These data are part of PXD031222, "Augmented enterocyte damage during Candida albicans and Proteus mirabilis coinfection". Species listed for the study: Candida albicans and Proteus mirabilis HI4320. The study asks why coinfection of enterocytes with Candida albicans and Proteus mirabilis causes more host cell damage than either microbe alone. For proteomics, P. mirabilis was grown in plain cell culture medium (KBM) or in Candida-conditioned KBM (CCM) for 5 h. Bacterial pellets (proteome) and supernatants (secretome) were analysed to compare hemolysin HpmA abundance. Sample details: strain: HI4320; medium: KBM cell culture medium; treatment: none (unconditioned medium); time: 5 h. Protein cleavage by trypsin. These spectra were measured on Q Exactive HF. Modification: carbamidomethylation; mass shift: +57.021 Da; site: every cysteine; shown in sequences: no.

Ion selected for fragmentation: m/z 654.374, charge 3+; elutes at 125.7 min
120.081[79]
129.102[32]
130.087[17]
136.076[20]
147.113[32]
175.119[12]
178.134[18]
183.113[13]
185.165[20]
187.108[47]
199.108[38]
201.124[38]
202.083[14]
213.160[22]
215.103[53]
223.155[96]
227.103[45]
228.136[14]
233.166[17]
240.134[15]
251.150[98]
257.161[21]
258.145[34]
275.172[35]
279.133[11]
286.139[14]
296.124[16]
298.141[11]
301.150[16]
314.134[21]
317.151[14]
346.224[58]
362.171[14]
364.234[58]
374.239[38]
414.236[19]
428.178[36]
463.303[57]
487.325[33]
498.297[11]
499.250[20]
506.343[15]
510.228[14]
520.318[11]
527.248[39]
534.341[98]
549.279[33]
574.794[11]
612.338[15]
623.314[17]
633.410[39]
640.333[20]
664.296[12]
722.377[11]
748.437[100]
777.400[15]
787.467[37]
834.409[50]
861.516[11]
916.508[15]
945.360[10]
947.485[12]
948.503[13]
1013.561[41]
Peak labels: 147.113 [y1] | 275.172 [y2] | 374.239 [y3] | 487.325 [y4] | 787.467 [y7] | 916.508 [y8] | 1013.561 [y9] | 251.150 [b2] | 364.234 [b3] | 463.303 [b4] | 534.341 [b5] | 633.410 [b6] | 748.437 [b7] | 861.516 [b8] | 129.102 [y1-H2O] | 130.087 [y1-NH3] | 257.161 [y2-H2O] | 258.145 [y2-NH3] | 346.224 [b3-H2O] | 223.155 [a2] | 506.343 [a5] | 183.113 [int(LS-H2O)] | 185.165 [int(LV-CO)] | 187.108 [int(VD-CO)] | 199.108 [int(PE-CO)] | 201.124 [int(LS)] | 202.083 [int(SN)] | 213.160 [int(LV)] | 215.103 [int(VD)] | 227.103 [int(PE)] | 228.136 [int(VQ)] | 286.139 [int(AVD)] | 296.124 [int(SPE-H2O)] | 301.150 [int(SNV)] | 314.134 [int(SPE)] | 414.236 [int(SNVL)] | 428.178 [int(PESN)] | 527.248 [int(PESNV)] | 640.333 [int(PESNVL)]
Sequence: HILVAVDLSPESNVLVQK
How sure: very strong, 99%
Other contenders: none
Modified residues: none
Molecular formula: C88H149N23O27
Explained intensity: 76%
Cleavages seen: 14 of 17